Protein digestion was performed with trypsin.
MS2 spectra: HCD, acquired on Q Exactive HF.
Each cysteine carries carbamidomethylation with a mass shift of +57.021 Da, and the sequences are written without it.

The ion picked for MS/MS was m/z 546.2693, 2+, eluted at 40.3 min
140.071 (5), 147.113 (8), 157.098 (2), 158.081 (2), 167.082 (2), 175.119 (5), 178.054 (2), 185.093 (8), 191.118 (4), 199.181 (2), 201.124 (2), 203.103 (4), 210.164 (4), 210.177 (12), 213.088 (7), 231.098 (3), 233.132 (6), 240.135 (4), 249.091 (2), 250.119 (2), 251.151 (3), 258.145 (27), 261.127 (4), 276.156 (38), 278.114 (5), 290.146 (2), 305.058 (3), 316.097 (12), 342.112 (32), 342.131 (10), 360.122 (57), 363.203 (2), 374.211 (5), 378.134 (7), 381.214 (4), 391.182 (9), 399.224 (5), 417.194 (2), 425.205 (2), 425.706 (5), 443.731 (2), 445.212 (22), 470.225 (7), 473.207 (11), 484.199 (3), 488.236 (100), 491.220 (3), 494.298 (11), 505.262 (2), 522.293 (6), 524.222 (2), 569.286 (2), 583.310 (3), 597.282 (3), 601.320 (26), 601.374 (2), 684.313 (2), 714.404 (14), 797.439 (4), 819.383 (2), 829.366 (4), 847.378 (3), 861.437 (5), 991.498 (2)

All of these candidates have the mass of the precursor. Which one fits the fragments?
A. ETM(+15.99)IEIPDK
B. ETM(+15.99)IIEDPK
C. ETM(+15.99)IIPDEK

C.

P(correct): 99%
Assigned peaks:
147.113 → y1
276.156 → y2
391.182 → y3
488.236 → y4
601.320 → y5
714.404 → y6
861.437 → y7
231.098 → b2
378.134 → b3
491.220 → b4
258.145 → y2-H2O
470.225 → y4-H2O
583.310 → y5-H2O
797.439 → y7-CH4SO
213.088 → b2-H2O
360.122 → b3-H2O
473.207 → b4-H2O
203.103 → a2
233.132 → int M(+15.99)I-CO
249.091 → int TM(+15.99)
261.127 → int M(+15.99)I
342.131 → int PDE
374.211 → int M(+15.99)II